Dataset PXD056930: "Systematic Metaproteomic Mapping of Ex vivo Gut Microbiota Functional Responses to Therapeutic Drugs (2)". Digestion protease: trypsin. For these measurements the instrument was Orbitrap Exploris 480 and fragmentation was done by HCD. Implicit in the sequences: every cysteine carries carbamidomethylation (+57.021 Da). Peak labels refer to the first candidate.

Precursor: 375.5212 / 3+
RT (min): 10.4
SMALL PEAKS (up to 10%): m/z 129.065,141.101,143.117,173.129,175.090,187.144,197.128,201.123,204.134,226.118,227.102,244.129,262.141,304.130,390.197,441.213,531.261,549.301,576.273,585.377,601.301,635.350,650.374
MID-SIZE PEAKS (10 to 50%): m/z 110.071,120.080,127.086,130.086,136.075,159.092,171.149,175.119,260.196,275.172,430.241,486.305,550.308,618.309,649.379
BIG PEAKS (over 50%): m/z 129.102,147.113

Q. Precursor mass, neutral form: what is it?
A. Neutral mass = 3 × (m/z − 1.00728) = 1123.542 Da.

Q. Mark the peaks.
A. y1 147.11 | y2 204.13 | y3 275.17 | y4 390.20 | y5 576.27 | y8++ 441.21 | b2 244.13 | y1-H2O 129.10 | y1-NH3 130.09 | b2-H2O 226.12 | b2-NH3 227.10 | b5-H2O 531.26 | immonium H 110.07 | immonium W 159.09

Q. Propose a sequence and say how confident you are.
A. KDPAHWDAGK (firm)

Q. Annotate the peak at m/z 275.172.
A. The identity of the m/z 275.172 peak is y3: the last 3 residues (AGK), charge 1+.

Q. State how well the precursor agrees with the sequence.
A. Calc. m/z 375.5210, error +0.6 ppm.

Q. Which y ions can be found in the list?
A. y1, y2, y3, y4, y5 and y8.

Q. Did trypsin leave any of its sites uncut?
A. Yes: after K1 (1 in all).